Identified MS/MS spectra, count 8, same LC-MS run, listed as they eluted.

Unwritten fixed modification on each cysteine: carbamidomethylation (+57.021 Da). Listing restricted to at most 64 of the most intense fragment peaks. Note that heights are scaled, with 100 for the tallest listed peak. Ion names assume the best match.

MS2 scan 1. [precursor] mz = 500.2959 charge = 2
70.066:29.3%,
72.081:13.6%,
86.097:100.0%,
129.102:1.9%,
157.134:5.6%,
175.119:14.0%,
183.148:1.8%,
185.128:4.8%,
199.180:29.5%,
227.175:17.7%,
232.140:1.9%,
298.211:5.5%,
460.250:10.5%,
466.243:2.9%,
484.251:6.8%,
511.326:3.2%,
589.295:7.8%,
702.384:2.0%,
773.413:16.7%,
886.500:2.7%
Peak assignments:
m/z 175.119: y1 +R
m/z 460.250: y4 +GVE
m/z 589.295: y5 +E
m/z 702.384: y6 +I
m/z 773.413: y7 +A
m/z 886.500: y8 +L
m/z 227.175: b2 +IL
m/z 298.211: b3 +A
m/z 199.180: a2
m/z 157.134: internal-LA-CO
m/z 185.128: internal-LA
m/z 72.081: imm(V)
m/z 86.097: imm(L/I)
Proposed peptide: ILAIEGVER
Confidence: 0.99
Modifications: none
Error: +1.2 ppm
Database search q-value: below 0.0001

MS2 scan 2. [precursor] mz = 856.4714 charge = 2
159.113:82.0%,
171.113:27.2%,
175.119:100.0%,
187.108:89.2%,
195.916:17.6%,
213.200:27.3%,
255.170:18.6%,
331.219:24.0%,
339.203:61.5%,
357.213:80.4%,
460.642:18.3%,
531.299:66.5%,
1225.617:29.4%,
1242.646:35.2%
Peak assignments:
m/z 175.119: y1 +R
m/z 331.219: y2 +R
m/z 531.299: y4 +AE
m/z 1242.646: y11
m/z 187.108: b2 +SV
m/z 357.213: b4 +IG
m/z 1225.617: y11-NH3
m/z 339.203: b4-H2O
m/z 159.113: a2
m/z 171.113: internal-IG
Proposed peptide: SVIGLPEGTVLDAERR
Confidence: 0.90
Modifications: none
Error: +1.1 ppm
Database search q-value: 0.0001

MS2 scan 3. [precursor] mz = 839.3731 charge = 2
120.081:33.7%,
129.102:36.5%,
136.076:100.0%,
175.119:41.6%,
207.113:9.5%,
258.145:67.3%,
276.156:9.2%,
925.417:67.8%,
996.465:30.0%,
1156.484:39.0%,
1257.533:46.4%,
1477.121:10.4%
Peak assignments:
m/z 175.119: y1 +R
m/z 925.417: y8
m/z 996.465: y9 +A
m/z 1156.484: y10 +C
m/z 1257.533: y11 +T
m/z 258.145: b3 +SGL
m/z 120.081: imm(F)
m/z 136.076: imm(Y)
Proposed peptide: SGLYTCAGCGSELFR
Confidence: 0.90
Modifications: only the fixed ones
Error: +1.8 ppm
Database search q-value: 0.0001

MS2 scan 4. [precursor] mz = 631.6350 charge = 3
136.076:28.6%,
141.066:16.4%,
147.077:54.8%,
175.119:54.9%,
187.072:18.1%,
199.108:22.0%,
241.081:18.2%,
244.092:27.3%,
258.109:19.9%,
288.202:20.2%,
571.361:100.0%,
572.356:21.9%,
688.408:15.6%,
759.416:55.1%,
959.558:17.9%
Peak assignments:
m/z 175.119: y1 +R
m/z 571.361: y5
m/z 759.416: y7 +GM
m/z 187.072: b2 +AD
m/z 244.092: b3 +G
m/z 199.108: internal-PT
m/z 136.076: imm(Y)
Proposed peptide: ADGADQYNDALGMPTVVR
Confidence: 0.90
Modifications: none
Error: +5.1 ppm
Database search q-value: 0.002

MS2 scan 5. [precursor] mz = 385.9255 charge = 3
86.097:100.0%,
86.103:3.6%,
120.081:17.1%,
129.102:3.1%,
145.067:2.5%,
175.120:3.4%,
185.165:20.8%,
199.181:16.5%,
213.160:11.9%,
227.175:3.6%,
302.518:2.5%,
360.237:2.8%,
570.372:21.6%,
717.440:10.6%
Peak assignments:
m/z 175.120: y1 +R
m/z 360.237: y3 +KG
m/z 570.372: y5 +PL
m/z 717.440: y6 +F
m/z 213.160: b2 +IV
m/z 185.165: a2
m/z 199.181: internal-LI-CO
m/z 227.175: internal-LI
m/z 86.097: imm(L/I)
m/z 120.081: imm(F)
Proposed peptide: IVLIFPLKGR
Confidence: 0.99
Modifications: none
Error: +0.6 ppm
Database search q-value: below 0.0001

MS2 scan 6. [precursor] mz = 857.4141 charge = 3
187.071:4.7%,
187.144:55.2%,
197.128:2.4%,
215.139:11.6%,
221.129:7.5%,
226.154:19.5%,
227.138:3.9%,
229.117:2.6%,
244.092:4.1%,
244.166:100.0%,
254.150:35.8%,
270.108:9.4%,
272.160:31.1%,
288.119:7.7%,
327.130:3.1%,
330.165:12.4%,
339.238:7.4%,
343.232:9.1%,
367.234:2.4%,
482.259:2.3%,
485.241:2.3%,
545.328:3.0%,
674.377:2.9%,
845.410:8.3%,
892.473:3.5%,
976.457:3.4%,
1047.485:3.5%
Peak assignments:
m/z 244.166: y2 +PK
m/z 343.232: y3 +V
m/z 545.328: y5 +TT
m/z 674.377: y6 +E
m/z 892.473: y8 +AF
m/z 272.160: b3 +GIT
m/z 226.154: y2-H2O
m/z 227.138: y2-NH3
m/z 254.150: b3-H2O
m/z 367.234: b4-H2O
m/z 482.259: b5-H2O
m/z 187.071: internal-DA
m/z 187.144: internal-IT-CO
m/z 197.128: internal-VP
m/z 215.139: internal-IT
m/z 229.117: internal-ID
m/z 244.092: internal-GDA
m/z 270.108: internal-DAT-H2O
m/z 288.119: internal-DAT
m/z 330.165: internal-TID
Proposed peptide: GITIDATFGDSGDADNKAFETTVPK
Confidence: 0.90
Modifications: none
Error: +0.8 ppm
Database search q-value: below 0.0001

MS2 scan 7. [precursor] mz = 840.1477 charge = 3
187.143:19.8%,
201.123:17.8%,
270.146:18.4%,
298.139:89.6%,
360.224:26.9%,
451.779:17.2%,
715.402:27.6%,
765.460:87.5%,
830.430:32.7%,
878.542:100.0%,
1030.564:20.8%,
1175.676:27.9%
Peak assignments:
m/z 360.224: y3 +NVK
m/z 715.402: y7
m/z 830.430: y8 +D
m/z 1030.564: y10 +TV
m/z 765.460: b7
m/z 878.542: b8 +I
m/z 1175.676: b11 +PAE
m/z 201.123: internal-VT
m/z 298.139: internal-PAE
Proposed peptide: IGRLPIDIPAEVTITVDGQAVNVK
Confidence: 0.90
Modifications: none
Error: +1.8 ppm
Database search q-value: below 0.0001

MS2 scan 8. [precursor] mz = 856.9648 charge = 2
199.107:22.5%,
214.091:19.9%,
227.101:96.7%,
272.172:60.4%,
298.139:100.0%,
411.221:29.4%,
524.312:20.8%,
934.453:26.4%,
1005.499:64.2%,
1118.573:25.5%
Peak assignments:
m/z 272.172: y2 +PR
m/z 934.453: y8
m/z 1005.499: y9 +A
m/z 1118.573: y10 +L
m/z 411.221: b4
m/z 199.107: internal-PE-CO
m/z 227.101: internal-PE
m/z 298.139: internal-PEA
Proposed peptide: ALPEALLADVTAFEPR
Confidence: 0.90
Modifications: none
Error: +0.3 ppm
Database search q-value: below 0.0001

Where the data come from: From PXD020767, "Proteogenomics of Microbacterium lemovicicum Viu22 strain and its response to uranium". Species: Microbacterium sp. LEw-1055. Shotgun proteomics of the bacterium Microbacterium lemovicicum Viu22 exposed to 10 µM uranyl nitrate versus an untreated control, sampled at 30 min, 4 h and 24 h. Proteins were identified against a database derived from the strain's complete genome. Sample conditions: strain: Viu22. Digestion was done with trypsin. Instrument of acquisition: Q Exactive HF.